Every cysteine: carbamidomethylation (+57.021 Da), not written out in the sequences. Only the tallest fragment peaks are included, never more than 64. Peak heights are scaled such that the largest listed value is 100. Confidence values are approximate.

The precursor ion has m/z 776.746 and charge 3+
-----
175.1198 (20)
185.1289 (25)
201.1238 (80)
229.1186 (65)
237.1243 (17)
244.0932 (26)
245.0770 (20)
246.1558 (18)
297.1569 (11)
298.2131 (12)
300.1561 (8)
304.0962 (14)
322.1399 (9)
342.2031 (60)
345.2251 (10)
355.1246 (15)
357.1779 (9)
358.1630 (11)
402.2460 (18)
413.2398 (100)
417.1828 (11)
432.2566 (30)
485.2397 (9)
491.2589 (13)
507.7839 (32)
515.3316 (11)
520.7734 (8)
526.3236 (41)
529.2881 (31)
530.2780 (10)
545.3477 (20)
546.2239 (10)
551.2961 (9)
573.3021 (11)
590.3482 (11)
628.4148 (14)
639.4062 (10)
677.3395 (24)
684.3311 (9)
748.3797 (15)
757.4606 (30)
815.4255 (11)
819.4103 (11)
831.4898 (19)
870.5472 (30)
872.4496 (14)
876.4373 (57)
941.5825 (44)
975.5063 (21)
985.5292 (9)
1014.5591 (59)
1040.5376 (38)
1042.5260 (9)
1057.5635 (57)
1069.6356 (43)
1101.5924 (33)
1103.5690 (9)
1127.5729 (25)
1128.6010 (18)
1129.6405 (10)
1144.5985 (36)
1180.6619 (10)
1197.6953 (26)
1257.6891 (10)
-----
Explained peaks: y1 = 175.1198; y2 = 246.1558; y3 = 345.2251; y4 = 432.2566; y5 = 545.3477; y9 = 1057.5635; y9^2+ = 529.2881; y10 = 1144.5985; y11 = 1257.6891; b2 = 229.1186; b3 = 342.2031; b4 = 413.2398; b5 = 526.3236; b6 = 639.4062; y9-17 = 1040.5376; y9-17^2+ = 520.7734; y10-17 = 1127.5729; a2 = 201.1238; internal IA = 185.1289; internal DE = 245.0770; internal IIA = 298.2131; internal GMD = 304.0962; internal DEL = 358.1630; internal LGMD = 417.1828
Match: DIIAILGMDELSPEDK[Carbamyl]LSVAR 90%
Theoretical neutral mass: 2327.2043 Da | Bonds covered: 13 of 20

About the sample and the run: The analysed material came from Burkholderia sp. H5.7(2011). Sample conditions: strain: SRS-46; genome: SAMN08567954; material: cells; treatment: untreated (no uranium); dose: 0 µM uranium; time: 1 day; medium: 4 M medium with 0.04% yeast extract. Protease: trypsin. Mass spectrometer used: Q Exactive.